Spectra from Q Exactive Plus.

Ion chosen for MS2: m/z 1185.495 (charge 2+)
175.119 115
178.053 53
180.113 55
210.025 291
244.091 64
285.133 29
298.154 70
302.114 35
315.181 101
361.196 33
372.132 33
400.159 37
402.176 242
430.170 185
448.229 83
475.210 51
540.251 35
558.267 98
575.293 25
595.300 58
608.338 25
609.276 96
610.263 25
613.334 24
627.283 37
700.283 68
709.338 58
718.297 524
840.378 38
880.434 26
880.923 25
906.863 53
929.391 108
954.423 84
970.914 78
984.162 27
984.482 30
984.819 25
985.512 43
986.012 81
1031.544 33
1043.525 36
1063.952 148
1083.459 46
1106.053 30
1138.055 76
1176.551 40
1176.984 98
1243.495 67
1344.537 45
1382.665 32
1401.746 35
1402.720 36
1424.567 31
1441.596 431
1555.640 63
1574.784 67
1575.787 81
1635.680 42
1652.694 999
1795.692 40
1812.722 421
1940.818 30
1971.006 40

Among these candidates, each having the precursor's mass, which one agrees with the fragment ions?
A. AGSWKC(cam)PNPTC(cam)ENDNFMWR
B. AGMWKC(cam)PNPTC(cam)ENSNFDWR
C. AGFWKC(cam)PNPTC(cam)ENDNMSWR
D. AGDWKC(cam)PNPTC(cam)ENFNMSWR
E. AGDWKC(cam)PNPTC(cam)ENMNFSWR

Chosen: E (AGDWKC(cam)PNPTC(cam)ENMNFSWR). A count of matched b and y ions gives 3 for A, 2 for B, 3 for C, 21 for D and 23 for E.

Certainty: 0.99
What each peak is:
mz,ion
175.119,y1
361.196,y2
448.229,y3
595.300,y4
709.338,y5
840.378,y6
954.423,y7
1083.459,y8
1243.495,y9
1344.537,y10
1441.596,y11
1555.640,y12
1652.694,y13
1812.722,y14
906.863,y14(2+)
1940.818,y15
970.914,y15(2+)
1063.952,y16(2+)
244.091,b3
430.170,b4
558.267,b5
718.297,b6
929.391,b8
1424.567,y11-NH3
1795.692,y14-NH3
540.251,b5-H2O
700.283,b6-H2O
402.176,a4
1176.984,precursor-NH3(2+)
302.114,internal DW
315.181,internal WK
372.132,internal C(cam)PN
475.210,internal WKC(cam)